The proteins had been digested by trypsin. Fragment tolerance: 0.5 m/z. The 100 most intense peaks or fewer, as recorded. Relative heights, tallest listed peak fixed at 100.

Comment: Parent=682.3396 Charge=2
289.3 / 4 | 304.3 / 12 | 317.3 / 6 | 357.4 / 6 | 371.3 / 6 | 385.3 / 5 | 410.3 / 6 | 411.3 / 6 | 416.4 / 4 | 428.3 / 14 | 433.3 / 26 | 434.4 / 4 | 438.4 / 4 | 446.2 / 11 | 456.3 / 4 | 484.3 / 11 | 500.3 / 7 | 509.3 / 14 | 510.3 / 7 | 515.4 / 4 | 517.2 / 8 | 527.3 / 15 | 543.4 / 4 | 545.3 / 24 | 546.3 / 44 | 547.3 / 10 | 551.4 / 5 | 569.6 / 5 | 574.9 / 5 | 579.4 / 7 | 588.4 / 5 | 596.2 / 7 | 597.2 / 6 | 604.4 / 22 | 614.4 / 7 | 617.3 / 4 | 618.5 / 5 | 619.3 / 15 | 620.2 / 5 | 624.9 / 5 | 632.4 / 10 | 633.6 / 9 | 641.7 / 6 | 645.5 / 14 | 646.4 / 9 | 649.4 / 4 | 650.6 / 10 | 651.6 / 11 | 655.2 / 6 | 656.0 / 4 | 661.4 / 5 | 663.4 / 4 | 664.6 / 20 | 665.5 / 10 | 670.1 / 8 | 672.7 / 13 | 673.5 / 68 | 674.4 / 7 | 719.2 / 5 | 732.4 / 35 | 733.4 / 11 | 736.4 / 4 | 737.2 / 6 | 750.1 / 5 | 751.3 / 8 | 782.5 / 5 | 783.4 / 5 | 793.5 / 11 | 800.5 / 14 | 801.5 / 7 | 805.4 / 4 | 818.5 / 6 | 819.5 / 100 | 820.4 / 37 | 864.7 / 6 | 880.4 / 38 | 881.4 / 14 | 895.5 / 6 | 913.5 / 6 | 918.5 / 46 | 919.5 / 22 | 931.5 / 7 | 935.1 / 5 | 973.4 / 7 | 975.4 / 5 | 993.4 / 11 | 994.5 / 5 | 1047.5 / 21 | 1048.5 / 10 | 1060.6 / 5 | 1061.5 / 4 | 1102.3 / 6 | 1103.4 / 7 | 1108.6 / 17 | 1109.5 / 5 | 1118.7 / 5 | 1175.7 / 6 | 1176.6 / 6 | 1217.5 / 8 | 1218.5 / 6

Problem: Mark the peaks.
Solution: y4 at 517.2, y6 +M[+15.9949]E at 793.5, y7 +S at 880.4, y8 +I at 993.4, y9 +D at 1108.6, y10++ +V at 604.4, b5 at 484.3, b11 at 1217.5, y4-NH3 at 500.3, a5 at 456.3, p-H2O++ at 673.5, y7 iso1 at 881.4, y8 iso1 at 994.5, y9 iso1 at 1109.5, b11 iso1 at 1218.5

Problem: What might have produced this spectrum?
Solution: VGVDISM[+15.9949]EQLEK (0.85); or RFQNVSSPGDTR (0.10)
More than one peptide fits the precursor and some of the fragments.

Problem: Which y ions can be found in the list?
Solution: y4, y6, y7, y8, y9 and y10.

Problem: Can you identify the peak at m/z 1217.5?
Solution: mz=1217.5; ion=b11; description=the first 11 residues (VGVDISMEQLE), charge 1+

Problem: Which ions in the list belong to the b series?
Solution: b5 and b11.